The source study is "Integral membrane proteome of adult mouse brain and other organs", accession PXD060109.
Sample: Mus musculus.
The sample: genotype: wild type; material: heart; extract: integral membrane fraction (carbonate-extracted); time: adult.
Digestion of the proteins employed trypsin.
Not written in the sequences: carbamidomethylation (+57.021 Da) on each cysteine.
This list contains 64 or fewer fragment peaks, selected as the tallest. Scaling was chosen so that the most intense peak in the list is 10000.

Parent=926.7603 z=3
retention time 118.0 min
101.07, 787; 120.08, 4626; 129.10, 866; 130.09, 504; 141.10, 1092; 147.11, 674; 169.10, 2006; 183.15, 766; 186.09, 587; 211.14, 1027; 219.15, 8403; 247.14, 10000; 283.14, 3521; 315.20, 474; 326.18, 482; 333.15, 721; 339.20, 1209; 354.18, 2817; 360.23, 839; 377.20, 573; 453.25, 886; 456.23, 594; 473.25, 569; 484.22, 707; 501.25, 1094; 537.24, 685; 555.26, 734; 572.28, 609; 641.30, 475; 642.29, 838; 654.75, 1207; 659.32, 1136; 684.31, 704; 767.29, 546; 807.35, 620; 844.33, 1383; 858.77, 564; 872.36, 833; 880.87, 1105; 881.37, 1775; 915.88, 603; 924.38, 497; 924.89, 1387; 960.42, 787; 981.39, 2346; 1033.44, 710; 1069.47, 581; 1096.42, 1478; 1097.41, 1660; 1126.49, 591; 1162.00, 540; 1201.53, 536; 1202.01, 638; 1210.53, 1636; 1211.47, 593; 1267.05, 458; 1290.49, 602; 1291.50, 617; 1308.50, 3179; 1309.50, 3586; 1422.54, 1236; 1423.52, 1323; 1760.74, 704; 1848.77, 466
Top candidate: FVLPANAFASPLQNPDN[Deamidated]HCFCTEK
Posterior probability: 0.99
Elemental formula: C123H180N32O38S2 | Calculated monoisotopic mass: 2777.2578 Da | Mass error: +0.5 ppm | Intensity explained: 81% | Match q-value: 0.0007 | Protein: Platelet glycoprotein 4 (Cd36, Q08857) | Residues: 293-316 | Protein's organism: Mus musculus | Neutral mass: 2777.259 Da | Residues the ladder does not order: F1-V2, P4-A7, F8-A9, P11-Q13, P15-D16, T22-E23
Fragment matches: 101.07: Imm-Q; 120.08: Imm-F; 129.10: y1-H2O; 130.09: y1-NH3; 141.10: int(PA-CO); 147.11: y1; 169.10: int(PA); 183.15: int(LP-CO); 186.09: int(AN); 211.14: int(LP); 219.15: a2; 247.14: b2; 283.14: int(PAN); 333.15: int(NAF); 339.20: int(PLQ); 354.18: int(PANA); 360.23: b3; 377.20: y3; 453.25: int(PLQN); 501.25: int(PANAF); 537.24: y4; 572.28: int(PANAFA); 654.75: y10²⁺; 684.31: y5; 767.29: y12-NH3²⁺; 844.33: y6; 872.36: y14-NH3²⁺; 880.87: y14²⁺; 881.37: y14²⁺ M+1; 915.88: y15-NH3²⁺; 924.38: y15²⁺; 981.39: y7; 1033.44: y17²⁺; 1096.42: y8; 1097.41: y8 M+1; 1201.53: b21²⁺; 1290.49: y10-H2O; 1291.50: y10-H2O M+1; 1308.50: y10; 1309.50: y10 M+1; 1422.54: y11; 1760.74: y14